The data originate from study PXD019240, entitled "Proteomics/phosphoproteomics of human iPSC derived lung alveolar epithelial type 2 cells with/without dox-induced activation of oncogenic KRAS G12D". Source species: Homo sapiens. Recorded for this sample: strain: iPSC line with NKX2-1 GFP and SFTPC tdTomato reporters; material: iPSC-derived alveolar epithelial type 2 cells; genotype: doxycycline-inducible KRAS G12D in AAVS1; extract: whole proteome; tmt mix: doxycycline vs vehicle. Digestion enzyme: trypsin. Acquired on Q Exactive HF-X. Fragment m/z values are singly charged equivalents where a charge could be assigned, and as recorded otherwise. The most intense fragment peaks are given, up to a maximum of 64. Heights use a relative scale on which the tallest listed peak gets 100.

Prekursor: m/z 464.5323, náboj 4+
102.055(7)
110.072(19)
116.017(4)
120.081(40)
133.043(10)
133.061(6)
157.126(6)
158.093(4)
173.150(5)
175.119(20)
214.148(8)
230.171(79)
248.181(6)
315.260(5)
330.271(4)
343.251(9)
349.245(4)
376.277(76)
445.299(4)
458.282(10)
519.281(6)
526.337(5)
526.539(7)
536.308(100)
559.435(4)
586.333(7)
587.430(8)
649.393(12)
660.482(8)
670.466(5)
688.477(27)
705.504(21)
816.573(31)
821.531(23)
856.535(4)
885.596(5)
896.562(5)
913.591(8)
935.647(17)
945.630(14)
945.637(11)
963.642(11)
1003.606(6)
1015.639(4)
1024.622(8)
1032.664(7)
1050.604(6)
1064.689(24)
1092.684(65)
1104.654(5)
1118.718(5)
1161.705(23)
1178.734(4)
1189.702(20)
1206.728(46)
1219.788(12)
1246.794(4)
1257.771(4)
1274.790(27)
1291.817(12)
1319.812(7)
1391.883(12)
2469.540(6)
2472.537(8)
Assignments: y1 = 376.28, y2 = 536.31, y3 = 649.39, b3 = 816.57, b4 = 963.64, b5 = 1092.68, b6 = 1206.73, b7 = 1319.81, y2-NH3 = 519.28, b4-H2O = 945.63, b6-NH3 = 1189.70, a1 = 330.27, a4 = 935.65, a5 = 1064.69, a6 = 1178.73, a7 = 1291.82, imm. E = 102.06, imm. F = 120.08, imm. C(cam) = 133.04, cleaved tag = 230.17
Best candidate: K[+229.1629]TK[+229.1629]FENLC[+57.0215]K[+229.1629]
Reliability: 0.60
Also possible: [+229.1629]-KTK[+229.1629]FENLC[+57.0215]K[+229.1629] - 0.30
These differ only in where the modification sits.